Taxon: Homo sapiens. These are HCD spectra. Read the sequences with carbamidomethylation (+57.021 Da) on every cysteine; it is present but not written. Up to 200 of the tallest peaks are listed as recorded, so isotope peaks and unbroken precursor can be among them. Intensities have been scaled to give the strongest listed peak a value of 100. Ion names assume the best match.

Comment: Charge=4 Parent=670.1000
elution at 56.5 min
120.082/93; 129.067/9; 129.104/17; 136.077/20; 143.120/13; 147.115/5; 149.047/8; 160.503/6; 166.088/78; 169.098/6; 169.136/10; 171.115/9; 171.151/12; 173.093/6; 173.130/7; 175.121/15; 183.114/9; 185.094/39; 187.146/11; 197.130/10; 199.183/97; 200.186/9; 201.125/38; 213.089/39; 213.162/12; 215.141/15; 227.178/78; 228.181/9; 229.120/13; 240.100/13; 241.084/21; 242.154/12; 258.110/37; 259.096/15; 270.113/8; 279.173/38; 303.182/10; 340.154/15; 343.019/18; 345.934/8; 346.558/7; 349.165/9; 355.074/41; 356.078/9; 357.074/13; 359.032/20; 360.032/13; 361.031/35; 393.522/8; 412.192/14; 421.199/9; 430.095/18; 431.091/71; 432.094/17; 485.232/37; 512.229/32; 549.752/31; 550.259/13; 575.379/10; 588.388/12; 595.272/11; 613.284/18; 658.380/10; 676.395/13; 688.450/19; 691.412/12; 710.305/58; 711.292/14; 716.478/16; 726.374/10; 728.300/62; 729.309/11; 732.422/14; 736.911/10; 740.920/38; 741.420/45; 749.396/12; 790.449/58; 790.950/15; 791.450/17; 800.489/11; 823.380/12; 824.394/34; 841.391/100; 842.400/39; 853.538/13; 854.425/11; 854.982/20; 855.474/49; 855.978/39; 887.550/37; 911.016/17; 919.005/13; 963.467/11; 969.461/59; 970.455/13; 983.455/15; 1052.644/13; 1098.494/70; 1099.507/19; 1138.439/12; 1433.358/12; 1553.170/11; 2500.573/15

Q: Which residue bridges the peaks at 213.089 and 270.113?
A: Peak-to-peak difference 57.024; matches glycine (G), residue mass 57.021.

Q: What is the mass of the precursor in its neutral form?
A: From (m/z − 1.00728) × 4 we get 2676.371 Da.

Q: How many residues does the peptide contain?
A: It contains 24 residues.

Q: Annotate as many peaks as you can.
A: 166.09 (y1) | 279.17 (y2) | 588.39 (y5) | 716.48 (y6) | 853.54 (y7) | 1052.64 (y9) | 676.40 (y12(2+)) | 740.92 (y13(2+)) | 790.45 (y14(2+)) | 854.98 (y15(2+)) | 919.01 (y16(2+)) | 213.09 (b2) | 270.11 (b3) | 728.30 (b7) | 841.39 (b8) | 421.20 (b8(2+)) | 969.46 (b9) | 485.23 (b9(2+)) | 1098.49 (b10) | 549.75 (b10(2+)) | 710.31 (b7-H2O) | 823.38 (b8-H2O) | 412.19 (b8-H2O(2+)) | 185.09 (a2) | 143.12 (internal GL-CO) | 169.14 (internal PV-CO) | 171.12 (internal GL) | 187.15 (internal TL-CO) | 197.13 (internal PV) | 199.18 (internal LL-CO) | 201.13 (internal EV-CO) | 213.16 (internal VL) | 215.14 (internal TL) | 227.18 (internal LL) | 229.12 (internal EV) | 240.10 (internal QE-H2O) | 241.08 (internal EE-H2O) | 242.15 (internal LQ) | 258.11 (internal QE) | 259.10 (internal EE) | 349.17 (internal PGGH) | 512.23 (internal PGGHY) | 613.28 (internal PGGHYT) | 120.08 (F immonium) | 136.08 (Y immonium) | 200.19 (internal LL-CO iso1) | 228.18 (internal LL iso1) | 550.26 (b10(2+) iso1) | 729.31 (b7 iso1) | 741.42 (y13(2+) iso1) | 790.95 (y14(2+) iso1) | 791.45 (y14(2+) iso2) | 842.40 (b8 iso1) | 1099.51 (b10 iso1)

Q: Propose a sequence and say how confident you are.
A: DPGGHYTLQEVEEGLAQHKPVLLF
P(correct): 0.99
Competing matches: none

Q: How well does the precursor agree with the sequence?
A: m/z (calc) = 670.0960; error = +6.0 ppm.

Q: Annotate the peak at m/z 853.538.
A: Assignment for m/z 853.538: y7, i.e. the last 7 residues (HKPVLLF), charge 1+.